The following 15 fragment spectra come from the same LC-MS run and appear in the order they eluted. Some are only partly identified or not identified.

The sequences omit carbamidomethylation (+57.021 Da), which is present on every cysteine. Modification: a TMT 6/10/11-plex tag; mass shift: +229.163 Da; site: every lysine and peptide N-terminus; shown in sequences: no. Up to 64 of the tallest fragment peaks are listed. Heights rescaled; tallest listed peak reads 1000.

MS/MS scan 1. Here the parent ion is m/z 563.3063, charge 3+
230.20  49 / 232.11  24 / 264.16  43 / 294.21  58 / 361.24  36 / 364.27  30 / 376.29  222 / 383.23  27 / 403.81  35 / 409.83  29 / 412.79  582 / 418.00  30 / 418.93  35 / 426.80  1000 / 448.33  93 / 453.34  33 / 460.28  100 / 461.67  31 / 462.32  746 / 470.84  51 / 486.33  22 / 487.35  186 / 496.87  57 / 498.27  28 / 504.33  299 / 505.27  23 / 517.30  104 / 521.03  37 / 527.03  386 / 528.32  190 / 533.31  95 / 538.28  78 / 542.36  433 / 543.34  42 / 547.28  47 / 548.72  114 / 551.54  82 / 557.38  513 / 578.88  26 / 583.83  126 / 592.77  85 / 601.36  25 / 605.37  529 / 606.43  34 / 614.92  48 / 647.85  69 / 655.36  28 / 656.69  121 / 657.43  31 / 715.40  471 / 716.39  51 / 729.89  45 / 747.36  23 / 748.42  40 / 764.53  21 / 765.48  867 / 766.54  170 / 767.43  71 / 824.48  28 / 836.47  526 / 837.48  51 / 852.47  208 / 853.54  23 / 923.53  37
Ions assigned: no ion series assigned
Best match: unknown

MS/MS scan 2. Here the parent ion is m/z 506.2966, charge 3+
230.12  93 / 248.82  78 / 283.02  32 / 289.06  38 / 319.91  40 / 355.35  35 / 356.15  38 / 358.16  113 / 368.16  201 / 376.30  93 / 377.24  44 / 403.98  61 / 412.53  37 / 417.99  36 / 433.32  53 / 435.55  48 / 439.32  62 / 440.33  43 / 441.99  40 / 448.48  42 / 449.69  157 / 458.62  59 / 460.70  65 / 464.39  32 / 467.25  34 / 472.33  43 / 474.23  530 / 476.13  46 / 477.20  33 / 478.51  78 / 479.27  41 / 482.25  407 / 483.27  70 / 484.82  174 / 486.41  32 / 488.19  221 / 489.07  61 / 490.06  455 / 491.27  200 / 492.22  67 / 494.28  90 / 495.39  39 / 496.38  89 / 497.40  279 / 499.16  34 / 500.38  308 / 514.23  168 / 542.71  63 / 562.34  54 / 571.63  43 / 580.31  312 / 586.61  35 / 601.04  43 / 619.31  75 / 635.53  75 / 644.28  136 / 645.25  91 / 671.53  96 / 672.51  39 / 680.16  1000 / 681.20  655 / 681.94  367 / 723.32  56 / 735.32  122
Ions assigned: no ion series assigned
Best match: no peptide assigned

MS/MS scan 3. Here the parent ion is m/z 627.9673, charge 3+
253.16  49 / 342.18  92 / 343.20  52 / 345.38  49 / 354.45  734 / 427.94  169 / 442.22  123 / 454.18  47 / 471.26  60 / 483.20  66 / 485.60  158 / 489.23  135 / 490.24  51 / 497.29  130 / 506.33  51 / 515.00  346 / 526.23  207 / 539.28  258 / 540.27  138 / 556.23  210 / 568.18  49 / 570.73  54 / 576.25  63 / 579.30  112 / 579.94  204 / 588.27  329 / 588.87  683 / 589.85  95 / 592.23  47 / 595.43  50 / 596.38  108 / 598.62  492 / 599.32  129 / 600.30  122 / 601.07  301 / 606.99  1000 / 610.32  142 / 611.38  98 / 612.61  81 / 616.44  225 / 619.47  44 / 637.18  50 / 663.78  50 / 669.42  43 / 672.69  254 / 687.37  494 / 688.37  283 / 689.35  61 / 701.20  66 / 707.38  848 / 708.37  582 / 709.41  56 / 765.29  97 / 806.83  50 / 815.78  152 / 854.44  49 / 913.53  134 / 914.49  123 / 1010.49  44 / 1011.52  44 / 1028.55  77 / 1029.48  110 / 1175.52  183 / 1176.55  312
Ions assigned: no ion series assigned
Best match: unknown

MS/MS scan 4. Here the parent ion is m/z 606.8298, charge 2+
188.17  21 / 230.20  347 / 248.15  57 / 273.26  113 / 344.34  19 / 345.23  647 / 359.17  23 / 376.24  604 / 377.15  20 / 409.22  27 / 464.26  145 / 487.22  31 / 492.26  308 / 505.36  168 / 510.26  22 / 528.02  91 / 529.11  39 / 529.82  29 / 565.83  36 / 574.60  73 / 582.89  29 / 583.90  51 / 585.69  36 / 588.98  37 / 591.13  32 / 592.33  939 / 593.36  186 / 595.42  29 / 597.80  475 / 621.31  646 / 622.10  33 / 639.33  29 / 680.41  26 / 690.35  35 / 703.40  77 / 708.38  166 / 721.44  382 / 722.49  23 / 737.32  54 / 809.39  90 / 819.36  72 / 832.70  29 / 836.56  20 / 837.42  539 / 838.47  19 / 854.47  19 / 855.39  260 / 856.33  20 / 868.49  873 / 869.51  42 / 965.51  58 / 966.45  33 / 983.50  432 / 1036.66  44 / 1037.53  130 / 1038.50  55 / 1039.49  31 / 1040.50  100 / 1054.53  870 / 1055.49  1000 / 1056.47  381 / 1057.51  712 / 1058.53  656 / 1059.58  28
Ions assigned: no ion series assigned
Best match: no confident match

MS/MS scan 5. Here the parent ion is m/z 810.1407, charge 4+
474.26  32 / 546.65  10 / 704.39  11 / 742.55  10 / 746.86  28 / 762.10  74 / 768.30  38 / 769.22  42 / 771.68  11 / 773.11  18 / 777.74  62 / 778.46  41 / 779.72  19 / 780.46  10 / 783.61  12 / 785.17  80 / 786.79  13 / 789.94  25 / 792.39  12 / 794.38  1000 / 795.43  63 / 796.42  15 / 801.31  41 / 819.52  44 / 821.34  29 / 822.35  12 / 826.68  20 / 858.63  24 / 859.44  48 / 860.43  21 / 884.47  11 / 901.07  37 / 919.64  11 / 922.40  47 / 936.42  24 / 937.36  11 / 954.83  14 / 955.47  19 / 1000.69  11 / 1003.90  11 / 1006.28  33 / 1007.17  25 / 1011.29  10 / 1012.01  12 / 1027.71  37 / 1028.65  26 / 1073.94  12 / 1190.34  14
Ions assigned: 859.44 y(7), 819.52 b(12)(2+), 474.26 b(2), 821.34 b(5), 936.42 b(6), 860.43 y(7) M+1, 822.35 b(5) M+1, 937.36 b(6) M+1
Best match: EDSMEDRGEEDDSLAIKPPQQM[+15.9949]SR (very strong)

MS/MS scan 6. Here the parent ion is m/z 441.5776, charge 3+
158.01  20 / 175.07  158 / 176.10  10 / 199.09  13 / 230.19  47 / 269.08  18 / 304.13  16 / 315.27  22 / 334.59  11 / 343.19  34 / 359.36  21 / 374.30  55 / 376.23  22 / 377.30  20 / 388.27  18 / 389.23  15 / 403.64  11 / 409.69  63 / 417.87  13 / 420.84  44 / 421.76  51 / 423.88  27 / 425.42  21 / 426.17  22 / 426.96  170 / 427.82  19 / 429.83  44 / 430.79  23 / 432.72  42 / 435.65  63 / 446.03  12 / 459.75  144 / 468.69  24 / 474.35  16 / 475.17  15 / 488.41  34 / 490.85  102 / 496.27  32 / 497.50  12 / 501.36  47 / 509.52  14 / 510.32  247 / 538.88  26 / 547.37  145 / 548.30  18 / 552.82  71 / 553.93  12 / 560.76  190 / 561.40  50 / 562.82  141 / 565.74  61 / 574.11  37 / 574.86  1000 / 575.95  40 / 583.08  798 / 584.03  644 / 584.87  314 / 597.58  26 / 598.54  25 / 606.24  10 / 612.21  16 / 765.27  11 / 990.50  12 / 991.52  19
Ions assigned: no ion series assigned
Best match: unknown

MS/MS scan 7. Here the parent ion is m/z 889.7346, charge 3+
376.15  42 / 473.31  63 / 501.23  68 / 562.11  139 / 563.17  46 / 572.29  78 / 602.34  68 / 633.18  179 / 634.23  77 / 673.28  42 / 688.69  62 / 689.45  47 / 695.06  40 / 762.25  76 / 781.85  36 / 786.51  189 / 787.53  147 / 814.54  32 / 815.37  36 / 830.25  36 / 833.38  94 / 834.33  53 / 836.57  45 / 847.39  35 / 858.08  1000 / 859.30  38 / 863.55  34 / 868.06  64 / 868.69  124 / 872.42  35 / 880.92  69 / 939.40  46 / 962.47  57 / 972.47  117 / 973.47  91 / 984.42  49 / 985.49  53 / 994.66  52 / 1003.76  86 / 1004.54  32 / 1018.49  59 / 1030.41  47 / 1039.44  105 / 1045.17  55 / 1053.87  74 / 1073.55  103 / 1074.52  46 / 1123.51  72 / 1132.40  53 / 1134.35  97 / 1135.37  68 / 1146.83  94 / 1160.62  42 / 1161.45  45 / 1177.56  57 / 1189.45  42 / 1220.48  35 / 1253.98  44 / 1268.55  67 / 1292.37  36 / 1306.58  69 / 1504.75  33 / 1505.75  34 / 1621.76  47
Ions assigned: no ion series assigned
Best match: none found

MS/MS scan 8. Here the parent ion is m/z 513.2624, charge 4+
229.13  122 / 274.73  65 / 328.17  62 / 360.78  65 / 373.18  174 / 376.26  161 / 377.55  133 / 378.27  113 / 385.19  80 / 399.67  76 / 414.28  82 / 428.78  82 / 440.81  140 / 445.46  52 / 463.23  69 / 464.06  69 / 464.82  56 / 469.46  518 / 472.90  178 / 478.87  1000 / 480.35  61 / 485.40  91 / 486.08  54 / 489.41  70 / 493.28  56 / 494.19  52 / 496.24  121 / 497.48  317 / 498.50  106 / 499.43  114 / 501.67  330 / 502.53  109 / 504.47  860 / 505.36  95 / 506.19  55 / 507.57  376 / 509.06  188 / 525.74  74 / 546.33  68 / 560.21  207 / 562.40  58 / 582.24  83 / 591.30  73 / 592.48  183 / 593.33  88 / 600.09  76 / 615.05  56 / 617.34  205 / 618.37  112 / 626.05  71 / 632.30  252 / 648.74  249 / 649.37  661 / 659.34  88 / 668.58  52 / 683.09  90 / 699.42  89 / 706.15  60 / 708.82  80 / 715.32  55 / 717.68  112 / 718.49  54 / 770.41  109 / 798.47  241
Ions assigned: no ion series assigned
Best match: not identified

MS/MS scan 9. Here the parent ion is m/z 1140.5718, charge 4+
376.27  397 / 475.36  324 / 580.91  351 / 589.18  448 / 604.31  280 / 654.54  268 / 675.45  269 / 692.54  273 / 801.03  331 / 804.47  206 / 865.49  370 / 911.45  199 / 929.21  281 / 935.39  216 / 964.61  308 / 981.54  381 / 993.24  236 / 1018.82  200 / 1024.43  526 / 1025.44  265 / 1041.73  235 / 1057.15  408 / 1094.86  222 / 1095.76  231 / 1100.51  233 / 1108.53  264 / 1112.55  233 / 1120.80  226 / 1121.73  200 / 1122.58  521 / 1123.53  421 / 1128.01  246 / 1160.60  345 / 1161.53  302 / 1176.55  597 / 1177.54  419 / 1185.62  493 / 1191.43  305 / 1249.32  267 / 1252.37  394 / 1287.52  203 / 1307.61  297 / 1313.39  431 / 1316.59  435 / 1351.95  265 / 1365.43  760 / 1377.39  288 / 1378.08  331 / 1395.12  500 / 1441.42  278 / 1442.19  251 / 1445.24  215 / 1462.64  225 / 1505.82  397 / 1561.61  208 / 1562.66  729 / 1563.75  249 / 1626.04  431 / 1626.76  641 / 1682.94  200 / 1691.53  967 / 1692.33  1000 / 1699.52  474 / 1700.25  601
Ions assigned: no ion series assigned
Best match: no confident match

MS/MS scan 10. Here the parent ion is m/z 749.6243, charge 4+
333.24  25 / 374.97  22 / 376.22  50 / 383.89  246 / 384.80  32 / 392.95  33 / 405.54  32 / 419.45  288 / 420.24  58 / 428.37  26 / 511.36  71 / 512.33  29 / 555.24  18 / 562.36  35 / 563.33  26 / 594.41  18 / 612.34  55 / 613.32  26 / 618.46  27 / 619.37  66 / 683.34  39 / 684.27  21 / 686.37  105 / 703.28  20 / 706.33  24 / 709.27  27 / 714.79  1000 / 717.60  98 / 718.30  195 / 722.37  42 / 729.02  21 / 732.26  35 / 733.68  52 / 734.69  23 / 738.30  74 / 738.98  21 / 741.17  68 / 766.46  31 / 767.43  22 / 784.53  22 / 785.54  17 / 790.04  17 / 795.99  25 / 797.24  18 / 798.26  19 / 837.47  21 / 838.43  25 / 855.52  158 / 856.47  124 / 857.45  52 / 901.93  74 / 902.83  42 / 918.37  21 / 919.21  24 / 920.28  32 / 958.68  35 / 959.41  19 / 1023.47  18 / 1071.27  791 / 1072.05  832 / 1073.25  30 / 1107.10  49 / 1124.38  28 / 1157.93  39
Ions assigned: no ion series assigned
Best match: unknown

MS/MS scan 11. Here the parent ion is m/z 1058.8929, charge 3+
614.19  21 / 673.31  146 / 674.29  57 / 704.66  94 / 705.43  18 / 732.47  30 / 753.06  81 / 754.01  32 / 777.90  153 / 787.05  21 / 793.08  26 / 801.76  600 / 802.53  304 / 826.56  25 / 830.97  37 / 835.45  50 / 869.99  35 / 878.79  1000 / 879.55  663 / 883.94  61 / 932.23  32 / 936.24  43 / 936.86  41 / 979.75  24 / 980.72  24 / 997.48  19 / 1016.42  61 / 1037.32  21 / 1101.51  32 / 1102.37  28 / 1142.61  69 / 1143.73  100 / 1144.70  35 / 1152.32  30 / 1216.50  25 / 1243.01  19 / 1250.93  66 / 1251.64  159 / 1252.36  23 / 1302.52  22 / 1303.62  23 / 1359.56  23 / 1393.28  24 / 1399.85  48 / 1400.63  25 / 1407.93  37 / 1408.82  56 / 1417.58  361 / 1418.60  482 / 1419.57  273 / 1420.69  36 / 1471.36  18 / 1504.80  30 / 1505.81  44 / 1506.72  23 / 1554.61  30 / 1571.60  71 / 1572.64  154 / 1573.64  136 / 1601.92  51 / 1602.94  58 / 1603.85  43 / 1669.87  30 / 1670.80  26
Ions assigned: no ion series assigned
Best match: no reliable match

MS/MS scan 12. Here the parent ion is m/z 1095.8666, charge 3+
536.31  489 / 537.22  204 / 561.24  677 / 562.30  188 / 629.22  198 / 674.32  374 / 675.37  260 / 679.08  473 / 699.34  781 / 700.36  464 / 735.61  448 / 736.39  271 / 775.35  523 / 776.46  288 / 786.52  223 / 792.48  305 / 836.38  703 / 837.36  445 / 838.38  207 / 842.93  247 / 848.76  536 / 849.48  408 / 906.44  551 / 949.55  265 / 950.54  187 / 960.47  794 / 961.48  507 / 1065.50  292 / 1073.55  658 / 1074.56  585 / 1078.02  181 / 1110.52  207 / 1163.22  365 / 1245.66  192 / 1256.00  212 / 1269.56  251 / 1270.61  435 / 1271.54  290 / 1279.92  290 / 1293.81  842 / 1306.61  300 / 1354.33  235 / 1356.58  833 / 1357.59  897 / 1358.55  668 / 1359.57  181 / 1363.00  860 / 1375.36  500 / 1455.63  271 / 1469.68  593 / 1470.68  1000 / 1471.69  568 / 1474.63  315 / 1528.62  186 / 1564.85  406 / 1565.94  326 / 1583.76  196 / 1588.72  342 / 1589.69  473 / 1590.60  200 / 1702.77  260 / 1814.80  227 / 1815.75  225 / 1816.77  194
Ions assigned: no ion series assigned
Best match: no confident match

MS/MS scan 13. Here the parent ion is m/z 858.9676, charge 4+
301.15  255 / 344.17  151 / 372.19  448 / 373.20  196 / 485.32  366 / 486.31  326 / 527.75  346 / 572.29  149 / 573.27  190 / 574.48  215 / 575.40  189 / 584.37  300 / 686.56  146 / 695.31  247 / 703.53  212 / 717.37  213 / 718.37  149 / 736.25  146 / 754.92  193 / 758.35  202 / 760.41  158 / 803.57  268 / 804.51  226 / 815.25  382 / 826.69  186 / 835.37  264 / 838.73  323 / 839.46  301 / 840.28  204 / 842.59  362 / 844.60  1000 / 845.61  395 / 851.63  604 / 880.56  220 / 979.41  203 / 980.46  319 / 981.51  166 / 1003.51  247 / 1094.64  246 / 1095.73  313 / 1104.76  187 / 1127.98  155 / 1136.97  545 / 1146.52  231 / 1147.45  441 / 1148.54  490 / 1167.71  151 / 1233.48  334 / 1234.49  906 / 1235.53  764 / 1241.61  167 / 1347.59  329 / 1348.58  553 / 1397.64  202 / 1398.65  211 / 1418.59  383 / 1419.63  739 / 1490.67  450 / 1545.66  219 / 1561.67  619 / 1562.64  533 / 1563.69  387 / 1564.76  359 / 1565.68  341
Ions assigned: no ion series assigned
Best match: no peptide assigned

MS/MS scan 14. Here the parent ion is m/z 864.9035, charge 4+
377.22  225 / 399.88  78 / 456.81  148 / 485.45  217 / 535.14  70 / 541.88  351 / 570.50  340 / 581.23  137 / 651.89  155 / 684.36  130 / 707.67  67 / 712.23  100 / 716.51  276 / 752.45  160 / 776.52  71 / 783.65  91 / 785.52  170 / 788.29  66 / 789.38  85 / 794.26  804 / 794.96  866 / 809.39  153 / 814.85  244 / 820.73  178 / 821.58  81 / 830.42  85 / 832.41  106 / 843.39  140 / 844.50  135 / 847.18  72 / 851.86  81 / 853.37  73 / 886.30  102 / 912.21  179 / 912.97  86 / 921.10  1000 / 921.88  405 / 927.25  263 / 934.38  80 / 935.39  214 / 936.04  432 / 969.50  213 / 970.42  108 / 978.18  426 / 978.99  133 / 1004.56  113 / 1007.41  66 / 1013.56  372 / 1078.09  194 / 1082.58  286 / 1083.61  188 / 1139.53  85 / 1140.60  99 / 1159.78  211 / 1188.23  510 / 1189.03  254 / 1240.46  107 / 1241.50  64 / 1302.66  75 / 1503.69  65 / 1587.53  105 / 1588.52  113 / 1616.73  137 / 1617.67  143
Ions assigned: 921.10 y(18)(2+), 794.26 y(15)(2+), 1188.23 y(23)(2+), 978.18 y(19)(2+), 1013.56 y(20)(2+), 541.88 b(10)(2+), 570.50 b(11)(2+), 1082.58 b(10), 716.51 b(13)(2+), 377.22 b(1), 935.39 b(18)(2+), 969.50 b(9), 1159.78 y(22)(2+), 1078.09 y(21)(2+), 1083.61 b(10) M+1, 1617.67 b(15) M+1, 843.39 y(7), 581.23 y(5), 1616.73 b(15), 684.36 b(4), 1588.52 y(15) M+1, 1004.56 y(20)-H2O(2+), 970.42 b(9) M+1, 1587.53 y(15), 886.30 b(17)(2+), 712.23 y(6), 1139.53 b(11), 399.88 b(6)(2+), 1302.66 b(12)
Best match: FPPLGGGGGIGYEANPGVPPATM[+15.9949]SGSMMGSDM[+15.9949]R (moderate); FPPLGGGGGIGYEANPGVPPATM[+15.9949]SGSMM[+15.9949]GSDMR (very weak)
These differ only in where the modification sits.

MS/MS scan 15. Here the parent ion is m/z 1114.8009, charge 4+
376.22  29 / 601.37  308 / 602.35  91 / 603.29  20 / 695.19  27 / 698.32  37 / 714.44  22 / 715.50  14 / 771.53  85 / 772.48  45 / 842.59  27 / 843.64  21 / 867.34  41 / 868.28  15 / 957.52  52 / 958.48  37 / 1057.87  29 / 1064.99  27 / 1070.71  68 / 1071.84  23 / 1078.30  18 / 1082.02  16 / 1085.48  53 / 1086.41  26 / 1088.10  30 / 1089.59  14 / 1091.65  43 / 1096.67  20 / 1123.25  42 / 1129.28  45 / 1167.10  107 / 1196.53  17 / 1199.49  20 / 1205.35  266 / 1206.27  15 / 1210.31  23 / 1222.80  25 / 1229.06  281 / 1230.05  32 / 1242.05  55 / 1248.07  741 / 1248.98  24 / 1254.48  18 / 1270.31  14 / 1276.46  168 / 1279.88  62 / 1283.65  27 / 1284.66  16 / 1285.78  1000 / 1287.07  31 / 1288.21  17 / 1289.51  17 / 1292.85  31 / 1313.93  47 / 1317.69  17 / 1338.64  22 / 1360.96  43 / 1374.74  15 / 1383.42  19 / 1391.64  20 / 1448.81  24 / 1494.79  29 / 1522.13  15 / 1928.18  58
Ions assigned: no ion series assigned
Best match: unidentified

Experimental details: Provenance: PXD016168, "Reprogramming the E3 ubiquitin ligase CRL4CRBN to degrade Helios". Source species: Homo sapiens. Conditions of this sample: run type: fraction series; strain: Jurkat; material: cells; health: T-cell acute lymphoblastic leukemia cell line; time: 4 hours; tmt channels: vehicle (DMSO) x3, ALV1 1 µM, ALV2 1 µM; fraction: 4. Enzymatic digestion was performed using trypsin. Data were collected with CID fragmentation on Orbitrap Fusion Lumos. The fragment scans are low resolution (about ±0.5 m/z).